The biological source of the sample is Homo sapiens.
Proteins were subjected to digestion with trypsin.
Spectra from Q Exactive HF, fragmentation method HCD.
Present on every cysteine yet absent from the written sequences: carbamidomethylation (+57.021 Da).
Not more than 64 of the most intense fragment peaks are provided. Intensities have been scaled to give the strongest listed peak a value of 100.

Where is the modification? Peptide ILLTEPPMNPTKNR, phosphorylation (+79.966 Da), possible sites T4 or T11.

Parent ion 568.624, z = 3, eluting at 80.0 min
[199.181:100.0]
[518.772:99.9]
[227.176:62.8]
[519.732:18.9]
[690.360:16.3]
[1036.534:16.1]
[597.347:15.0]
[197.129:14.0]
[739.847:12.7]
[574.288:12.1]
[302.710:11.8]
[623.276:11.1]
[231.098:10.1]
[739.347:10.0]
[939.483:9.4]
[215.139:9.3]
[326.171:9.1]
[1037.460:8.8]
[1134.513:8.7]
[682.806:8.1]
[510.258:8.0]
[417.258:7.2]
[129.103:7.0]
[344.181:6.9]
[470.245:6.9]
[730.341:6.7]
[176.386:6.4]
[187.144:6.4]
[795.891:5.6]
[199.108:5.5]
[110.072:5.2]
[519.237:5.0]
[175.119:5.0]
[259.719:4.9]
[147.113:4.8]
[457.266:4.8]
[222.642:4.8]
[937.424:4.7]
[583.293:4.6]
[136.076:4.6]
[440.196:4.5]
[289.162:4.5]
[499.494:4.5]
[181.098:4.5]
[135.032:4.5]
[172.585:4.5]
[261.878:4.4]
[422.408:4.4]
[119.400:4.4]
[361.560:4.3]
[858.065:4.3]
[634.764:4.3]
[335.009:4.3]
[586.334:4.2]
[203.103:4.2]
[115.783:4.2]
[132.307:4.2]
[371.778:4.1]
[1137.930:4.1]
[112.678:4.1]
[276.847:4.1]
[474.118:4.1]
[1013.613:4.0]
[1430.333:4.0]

The signal assigned to y8++ at 519.237, y8 at 1037.460 and y9 at 1134.513 is compatible with T11 and not with T4. The site is T11, that is, ILLTEPPMNPT(ph)KNR.

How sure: 99%
Interpreted peaks:
- 175.119: y1
- 187.144: internal LT-CO
- 197.129: internal LT-H2O
- 199.181: a2
- 203.103: internal TE-CO
- 215.139: internal LT
- 227.176: b2
- 231.098: internal TE
- 289.162: y2
- 326.171: internal LTE-H2O
- 344.181: internal LTE
- 417.258: y3
- 440.196: internal PPMN
- 457.266: internal LLTE
- 470.245: y8-H3PO4++
- 518.772: y9-H3PO4++
- 519.237: y8++
- 583.293: y10-H3PO4++
- 597.347: y5-H3PO4
- 623.276: y10-H2O++
- 682.806: y11++
- 690.360: y12-H3PO4++
- 730.341: y12-H2O++
- 739.347: y12++
- 739.847: y12++ isotope
- 795.891: y13++
- 939.483: y8-H3PO4
- 1036.534: y9-H3PO4
- 1037.460: y8
- 1134.513: y9